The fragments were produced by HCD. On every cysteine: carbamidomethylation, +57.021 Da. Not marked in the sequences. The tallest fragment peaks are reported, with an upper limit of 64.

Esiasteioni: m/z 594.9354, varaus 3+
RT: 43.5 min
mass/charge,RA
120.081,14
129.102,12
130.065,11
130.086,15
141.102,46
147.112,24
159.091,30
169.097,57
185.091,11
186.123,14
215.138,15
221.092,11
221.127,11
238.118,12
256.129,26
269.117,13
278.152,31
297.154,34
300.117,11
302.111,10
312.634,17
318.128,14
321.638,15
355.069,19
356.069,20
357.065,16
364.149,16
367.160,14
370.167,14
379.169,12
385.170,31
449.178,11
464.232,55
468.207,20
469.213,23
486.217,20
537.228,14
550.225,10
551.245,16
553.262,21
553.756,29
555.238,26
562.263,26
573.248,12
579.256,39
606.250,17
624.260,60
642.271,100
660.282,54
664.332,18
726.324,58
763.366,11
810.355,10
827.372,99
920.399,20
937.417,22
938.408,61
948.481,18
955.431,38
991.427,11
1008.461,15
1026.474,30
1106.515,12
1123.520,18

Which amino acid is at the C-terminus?
Lysine (K)

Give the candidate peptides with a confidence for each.
PASETSSPAQTFDWMK [99%]

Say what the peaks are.
147.112 [y1], 278.152 [y2], 464.232 [y3], 579.256 [y4], 726.324 [y5], 827.372 [y6], 955.431 [y7], 1026.474 [y8], 1123.520 [y9], 562.263 [y9(2+)], 169.097 [b2], 256.129 [b3], 385.170 [b4], 486.217 [b5], 573.248 [b6], 660.282 [b7], 129.102 [y1-H2O], 130.086 [y1-NH3], 937.417 [y7-H2O], 469.213 [y7-H2O(2+)], 1008.461 [y8-H2O], 553.262 [y9-H2O(2+)], 553.756 [y9-NH3(2+)], 238.118 [b3-H2O], 367.160 [b4-H2O], 468.207 [b5-H2O], 555.238 [b6-H2O], 642.271 [b7-H2O], 810.355 [b9-H2O], 141.102 [a2], 185.091 [SP internal], 297.154 [PAQ internal], 302.111 [DW internal], 318.128 [WM internal], 364.149 [TFD internal], 449.178 [FDW internal], 550.225 [TFDW internal], 120.081 [imm. F], 159.091 [imm. W]

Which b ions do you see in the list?
b2, b3, b4, b5, b6 and b7.